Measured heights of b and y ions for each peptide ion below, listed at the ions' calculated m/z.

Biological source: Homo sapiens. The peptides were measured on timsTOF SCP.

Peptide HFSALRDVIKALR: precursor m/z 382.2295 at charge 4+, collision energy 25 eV
285.135	32	b2
288.203	39	y2
356.698	71	b6²⁺
359.240	100	y3
372.167	43	b3
414.212	67	b7²⁺
443.204	33	b4
463.746	38	b8²⁺
487.335	71	y4
556.288	34	b5
621.388	36	y11²⁺
827.416	22	b7

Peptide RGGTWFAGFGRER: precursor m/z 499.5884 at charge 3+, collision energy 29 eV
361.191	80	y6²⁺
372.199	68	b4
396.709	54	y7²⁺
470.243	20	y8²⁺
490.741	54	b9²⁺
558.278	26	b5
563.283	38	y9²⁺
642.318	49	y11²⁺
661.823	100	b12²⁺
670.828	36	y12²⁺
705.347	35	b6
721.374	43	y6
776.384	29	b7
792.411	29	y7
939.480	26	y8

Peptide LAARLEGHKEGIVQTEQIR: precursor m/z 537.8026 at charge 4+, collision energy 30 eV
288.203	77	y2
412.267	52	b4
416.262	36	y3
424.741	44	b8²⁺
437.243	34	y7²⁺
488.788	43	b9²⁺
522.296	54	y9²⁺
525.351	24	b5
545.304	32	y4
553.309	51	b10²⁺
581.820	85	b11²⁺
586.817	29	y10²⁺
638.362	37	b12²⁺
646.352	60	y5
654.393	35	b6
687.896	37	b13²⁺
711.415	36	b7
774.410	100	y6
848.474	32	b8
873.479	40	y7
976.569	34	b9

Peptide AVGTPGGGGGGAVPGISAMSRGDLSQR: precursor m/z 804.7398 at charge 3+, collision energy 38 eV
228.134	21	b3
329.182	51	b4
390.210	39	y3
503.294	75	y4
604.296	93	y11²⁺
689.349	68	y13²⁺
737.875	51	y14²⁺
768.364	48	b11
851.439	56	y17²⁺
879.949	37	y18²⁺
908.460	82	y19²⁺
918.475	20	y8
936.971	53	y20²⁺
965.482	100	y21²⁺
1042.519	88	y23²⁺

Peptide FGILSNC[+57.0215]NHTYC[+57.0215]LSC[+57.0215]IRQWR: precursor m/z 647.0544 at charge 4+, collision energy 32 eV
318.181	17	b3
431.265	26	b4
459.740	43	y6²⁺
489.257	38	y3
518.297	43	b5
522.240	60	b9²⁺
639.813	82	y9²⁺
645.358	61	y4
721.345	50	y10²⁺
771.869	78	y11²⁺
840.398	49	y12²⁺
897.420	41	y13²⁺
906.414	14	b8
970.926	28	b16²⁺
977.435	100	y14²⁺
1034.457	76	y15²⁺
1077.973	54	y16²⁺
1134.515	15	y17²⁺

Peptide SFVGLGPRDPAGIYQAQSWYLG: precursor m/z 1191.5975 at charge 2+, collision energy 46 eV
334.176	88	b3
504.282	70	b5
753.357	49	y6
929.484	100	b9
1154.595	37	b12

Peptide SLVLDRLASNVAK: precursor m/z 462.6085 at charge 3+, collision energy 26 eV
317.218	14	y3
342.706	34	b6²⁺
429.761	45	y8²⁺
487.275	49	y9²⁺
518.293	17	y5
543.817	89	y10²⁺
589.330	29	y6
593.351	100	y11²⁺
649.893	72	y12²⁺

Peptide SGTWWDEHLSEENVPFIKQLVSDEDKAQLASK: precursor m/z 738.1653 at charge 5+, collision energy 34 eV
234.145	73	y2
305.182	55	y3
373.232	63	y7²⁺
418.266	58	y4
432.188	36	b4
495.267	42	y9²⁺
500.201	58	b8²⁺
546.325	77	y5
596.296	75	y11²⁺
600.259	48	b10²⁺
617.362	68	y6
645.830	90	y12²⁺
664.781	60	b11²⁺
702.372	91	y13²⁺
729.302	52	b12²⁺
733.294	50	b6
745.457	23	y7
766.402	28	y14²⁺
786.323	84	b13²⁺
830.449	35	y15²⁺
860.484	40	y8
862.337	32	b7
886.991	100	y16²⁺
960.525	60	y17²⁺
989.526	50	y9
1009.052	42	y18²⁺
1058.586	64	y19²⁺
1104.553	36	y10
1115.608	48	y20²⁺
1191.585	10	y11
1290.654	8	y12

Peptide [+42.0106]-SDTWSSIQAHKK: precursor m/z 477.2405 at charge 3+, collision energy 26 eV
275.208	26	y2
346.124	28	b3
406.243	30	y7²⁺
412.267	37	y3
449.759	100	y8²⁺
483.304	32	y4
532.204	31	b4
542.799	86	y9²⁺
593.322	49	y10²⁺
611.362	40	y5
650.836	60	y11²⁺
724.446	36	y6
811.478	26	y7
898.510	24	y8

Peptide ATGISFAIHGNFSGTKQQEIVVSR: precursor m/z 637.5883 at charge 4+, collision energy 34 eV
262.151	58	y2
343.198	76	b4
361.219	100	y3
449.743	9	b9²⁺
460.288	88	y4
478.253	34	b10²⁺
479.769	98	y8²⁺
543.817	10	y9²⁺
573.372	66	y5
577.298	65	b6
622.852	75	y11²⁺
666.367	82	y12²⁺
702.414	35	y6
796.923	27	y14²⁺
825.434	65	y15²⁺
830.473	66	y7
893.963	47	y16²⁺
950.505	34	y17²⁺
958.532	51	y8
986.024	28	y18²⁺
1059.558	50	y19²⁺
1086.627	49	y9

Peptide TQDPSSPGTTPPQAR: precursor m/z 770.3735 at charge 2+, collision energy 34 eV
230.114	51	b2
345.140	45	b3
471.267	10	y4
529.225	52	b5
568.320	44	y5
616.257	37	b6
669.368	23	y6
770.332	100	b8
827.437	22	y8
924.490	39	y9
1195.607	44	y12